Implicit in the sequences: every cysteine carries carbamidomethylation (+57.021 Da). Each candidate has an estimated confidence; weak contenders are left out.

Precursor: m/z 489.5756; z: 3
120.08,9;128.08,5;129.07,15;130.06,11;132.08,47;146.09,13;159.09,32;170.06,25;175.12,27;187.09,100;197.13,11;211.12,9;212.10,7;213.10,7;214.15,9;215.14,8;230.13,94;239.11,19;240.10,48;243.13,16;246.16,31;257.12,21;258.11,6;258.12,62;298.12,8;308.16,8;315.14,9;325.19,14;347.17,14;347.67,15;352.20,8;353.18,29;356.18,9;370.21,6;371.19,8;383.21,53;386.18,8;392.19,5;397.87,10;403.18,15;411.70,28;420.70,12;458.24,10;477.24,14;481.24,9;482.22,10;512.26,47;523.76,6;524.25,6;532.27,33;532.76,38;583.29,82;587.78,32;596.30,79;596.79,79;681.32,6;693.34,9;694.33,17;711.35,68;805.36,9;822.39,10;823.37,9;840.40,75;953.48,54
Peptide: AWQQLEQAEHAR
How sure: confident, 99%
Molecular formula: C63H95N21O20
Calculated monoisotopic mass: 1465.7062 Da
Error: -0.9 ppm
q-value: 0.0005
Fragment assignments: 175.12 (y1), 246.16 (y2), 383.21 (y3), 512.26 (y4), 583.29 (y5), 711.35 (y6), 356.18 (y6 2+), 840.40 (y7), 420.70 (y7 2+), 953.48 (y8), 477.24 (y8 2+), 258.12 (b2), 386.18 (b3), 693.34 (y6-H2O), 694.33 (y6-NH3), 347.17 (y6-H2O 2+), 347.67 (y6-NH3 2+), 822.39 (y7-H2O), 823.37 (y7-NH3), 411.70 (y7-H2O 2+), 532.27 (y9-H2O 2+), 532.76 (y9-NH3 2+), 596.30 (y10-H2O 2+), 596.79 (y10-NH3 2+), 230.13 (a2), 215.14 (internal LE-CO), 240.10 (internal EQ-H2O), 243.13 (internal LE), 257.12 (internal QQ), 258.11 (internal EQ), 315.14 (internal WQ), 353.18 (internal QLE-H2O), 370.21 (internal QQL), 371.19 (internal QLE), 159.09 (immonium W)

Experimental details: enzyme=trypsin. MS instrument: Orbitrap Fusion.